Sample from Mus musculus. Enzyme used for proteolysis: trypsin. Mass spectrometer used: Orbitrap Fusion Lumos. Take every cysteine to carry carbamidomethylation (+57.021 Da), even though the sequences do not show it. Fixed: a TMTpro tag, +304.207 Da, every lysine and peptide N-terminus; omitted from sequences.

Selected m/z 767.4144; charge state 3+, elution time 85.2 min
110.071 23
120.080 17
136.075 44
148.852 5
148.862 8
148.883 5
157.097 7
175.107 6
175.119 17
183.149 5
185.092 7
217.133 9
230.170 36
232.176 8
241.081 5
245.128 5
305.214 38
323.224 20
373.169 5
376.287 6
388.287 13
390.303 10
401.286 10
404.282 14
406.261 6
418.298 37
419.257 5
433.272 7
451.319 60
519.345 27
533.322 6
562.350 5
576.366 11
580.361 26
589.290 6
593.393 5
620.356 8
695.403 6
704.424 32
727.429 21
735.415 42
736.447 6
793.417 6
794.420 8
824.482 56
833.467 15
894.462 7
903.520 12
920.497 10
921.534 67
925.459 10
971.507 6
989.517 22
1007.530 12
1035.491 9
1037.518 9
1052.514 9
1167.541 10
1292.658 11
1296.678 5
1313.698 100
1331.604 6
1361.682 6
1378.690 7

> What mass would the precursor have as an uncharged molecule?
Computed: 2299.221 Da. Method: (m/z − 1.00728) × 3.

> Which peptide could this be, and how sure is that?
LTGQESSLGDSPPFEK
Confidence: near certain, 99%

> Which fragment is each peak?
y1 = 451.319 | y2 = 580.361 | y3 = 727.429 | y4 = 824.482 | y5 = 921.534 | b1 = 418.298 | b2 = 519.345 | b3 = 576.366 | b4 = 704.424 | b5 = 833.467 | b6 = 920.497 | b7 = 1007.530 | b10 = 1292.658 | y2-H2O = 562.350 | y5-H2O = 903.520 | b7-H2O = 989.517 | b11-H2O = 1361.682 | a1 = 390.303 | int SP-CO = 157.097 | int SP = 185.092 | int PF-CO = 217.133 | int PF = 245.128 | int SLGD = 373.169 | imm. F = 120.080 | tag ion = 305.214

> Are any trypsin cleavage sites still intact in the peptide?
No missed sites.

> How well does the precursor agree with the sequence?
Against the calculated m/z of 767.4137, the error is +0.9 ppm.